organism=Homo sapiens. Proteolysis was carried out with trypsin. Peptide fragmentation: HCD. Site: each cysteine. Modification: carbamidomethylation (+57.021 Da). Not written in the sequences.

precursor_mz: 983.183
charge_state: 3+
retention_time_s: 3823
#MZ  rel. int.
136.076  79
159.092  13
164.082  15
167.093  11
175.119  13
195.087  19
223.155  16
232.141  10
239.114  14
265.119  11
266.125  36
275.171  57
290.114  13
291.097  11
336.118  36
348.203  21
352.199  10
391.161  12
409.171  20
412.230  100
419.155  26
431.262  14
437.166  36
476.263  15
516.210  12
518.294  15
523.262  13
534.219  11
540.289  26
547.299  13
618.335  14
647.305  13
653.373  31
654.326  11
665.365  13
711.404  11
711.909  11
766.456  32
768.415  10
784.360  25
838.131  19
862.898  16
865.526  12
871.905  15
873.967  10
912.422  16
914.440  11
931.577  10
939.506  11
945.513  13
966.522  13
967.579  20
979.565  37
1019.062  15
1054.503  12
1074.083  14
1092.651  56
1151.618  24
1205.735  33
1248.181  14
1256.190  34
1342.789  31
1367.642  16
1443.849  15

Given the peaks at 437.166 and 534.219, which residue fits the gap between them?
Gap of 97.053 observed, consistent with residue mass 97.053 for proline (P).

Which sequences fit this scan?
N(deam)GYTPLHQAAQQGHTHIINVLLQHGAK
P(correct): 99%
Other candidates: none

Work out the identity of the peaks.
ion	m/z
y4	412.230
imm. Y	136.076
y3	275.171
y10	1092.651
y9	979.565
b4	437.166
b3	336.118
internal-HQ	266.125
y23++	1256.190
y11	1205.735
y7	766.456
y6	653.373
y12	1342.789
y5	540.289
b4-H2O	419.155
b7	784.360
internal-PLH	348.203
a4	409.171
internal-GH	195.087
b8	912.422
b13	1367.642
b16-H2O++	862.898
y13	1443.849
internal-PLHQ	476.263
b16++	871.905
internal-PLHQAA	618.335
internal-HT	239.114
y20-NH3++	1074.083
internal-PLHQA	547.299
b6	647.305
y5-NH3	523.262
b10	1054.503
y8	865.526
b5-H2O	516.210
b5	534.219
internal-YT	265.119
internal-GH-CO	167.093
internal-THI	352.199

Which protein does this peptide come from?
Ankyrin-2 (ANK2, Q01484), residues 760 to 786.

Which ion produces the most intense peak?
The ion y4 accounts for m/z 412.230: the last 4 residues (HGAK), charge 1+.